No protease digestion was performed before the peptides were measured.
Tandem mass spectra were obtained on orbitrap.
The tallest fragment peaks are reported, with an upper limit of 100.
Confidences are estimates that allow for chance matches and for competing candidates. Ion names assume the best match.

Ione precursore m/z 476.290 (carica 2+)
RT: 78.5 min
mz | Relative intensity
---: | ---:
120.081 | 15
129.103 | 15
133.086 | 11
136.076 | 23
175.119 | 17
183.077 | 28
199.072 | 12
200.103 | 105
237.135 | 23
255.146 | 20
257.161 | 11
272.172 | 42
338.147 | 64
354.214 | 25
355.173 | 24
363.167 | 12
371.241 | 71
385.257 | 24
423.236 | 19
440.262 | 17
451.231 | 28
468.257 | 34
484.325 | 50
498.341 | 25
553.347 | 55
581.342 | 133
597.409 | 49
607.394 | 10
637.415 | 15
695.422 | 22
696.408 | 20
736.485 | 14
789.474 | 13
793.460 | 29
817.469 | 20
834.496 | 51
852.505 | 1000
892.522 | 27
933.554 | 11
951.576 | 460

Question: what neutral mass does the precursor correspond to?
950.565 Da, i.e. (m/z − 1.00728) × 2.

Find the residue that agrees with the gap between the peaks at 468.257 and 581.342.
Gap 113.085: leucine or isoleucine (L/I), residue mass 113.084.

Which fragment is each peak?
ion	m/z
y3 +PRV	371.24
y4 +L	484.33
y5 +L	597.41
b2 +[Gln->pyro-Glu]-QS	199.07
b3 +R	355.17
b4 +L	468.26
b5 +L	581.34
b7 +PR	834.50
y2-NH3	257.16
y3-NH3	354.21
y6-NH3	736.49
b3-NH3	338.15
b4-NH3	451.23
b7-NH3	817.47
a4	440.26
a5	553.35
p	951.58

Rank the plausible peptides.
[Gln->pyro-Glu]-QSRLLPRV [0.99]

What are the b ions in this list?
b2, b3, b4, b5 and b7.

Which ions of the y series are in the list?
y3, y4 and y5.

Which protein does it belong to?
Triple functional domain protein (TRIO, O75962), residues 3090 to 3097.